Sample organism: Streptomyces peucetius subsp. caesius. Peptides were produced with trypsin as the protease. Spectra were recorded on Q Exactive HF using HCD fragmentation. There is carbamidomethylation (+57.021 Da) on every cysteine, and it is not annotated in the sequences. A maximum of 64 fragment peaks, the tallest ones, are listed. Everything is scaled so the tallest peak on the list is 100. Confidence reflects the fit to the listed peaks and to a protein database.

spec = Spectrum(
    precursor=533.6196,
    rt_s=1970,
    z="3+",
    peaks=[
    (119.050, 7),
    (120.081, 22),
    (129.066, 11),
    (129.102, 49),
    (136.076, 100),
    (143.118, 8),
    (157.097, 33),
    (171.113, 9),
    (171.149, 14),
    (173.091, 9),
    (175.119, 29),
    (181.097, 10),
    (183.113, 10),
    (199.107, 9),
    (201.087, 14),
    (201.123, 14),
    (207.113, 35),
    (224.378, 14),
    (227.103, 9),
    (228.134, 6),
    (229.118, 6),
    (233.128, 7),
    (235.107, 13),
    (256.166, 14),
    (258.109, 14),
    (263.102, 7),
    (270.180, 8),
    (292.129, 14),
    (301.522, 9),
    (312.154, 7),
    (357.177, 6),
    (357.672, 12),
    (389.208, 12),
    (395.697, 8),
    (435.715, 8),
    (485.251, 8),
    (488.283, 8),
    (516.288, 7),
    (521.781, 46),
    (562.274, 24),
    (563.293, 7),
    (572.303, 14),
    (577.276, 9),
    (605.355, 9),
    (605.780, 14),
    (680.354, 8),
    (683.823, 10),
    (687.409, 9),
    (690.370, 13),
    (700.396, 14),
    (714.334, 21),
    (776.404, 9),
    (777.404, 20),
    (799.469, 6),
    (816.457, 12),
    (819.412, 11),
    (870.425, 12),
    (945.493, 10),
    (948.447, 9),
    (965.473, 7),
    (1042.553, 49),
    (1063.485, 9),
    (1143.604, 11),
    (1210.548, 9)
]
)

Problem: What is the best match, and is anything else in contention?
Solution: VGAEVTPEEAKELAR (99%)

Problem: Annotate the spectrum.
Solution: [(129.102, "a2+"), (1042.553, "y9+"), (521.781, "y9++"), (157.097, "b2+"), (175.119, "y1+"), (572.303, "y10++"), (258.109, "int. GAE"), (816.457, "y7+"), (1143.604, "y10+"), (945.493, "y8+"), (687.409, "y6+"), (488.283, "y4+"), (563.293, "y10-H2O++"), (357.177, "b4+"), (228.134, "b3+")]
Likely interfering peptide: AYGVFDEEKGCAVR (3+), giving b2+ 235.107, b3+ 292.129, y5+ 562.274, y6+ 690.370, y7+ 819.412, y9+ 1063.485, y10+ 1210.548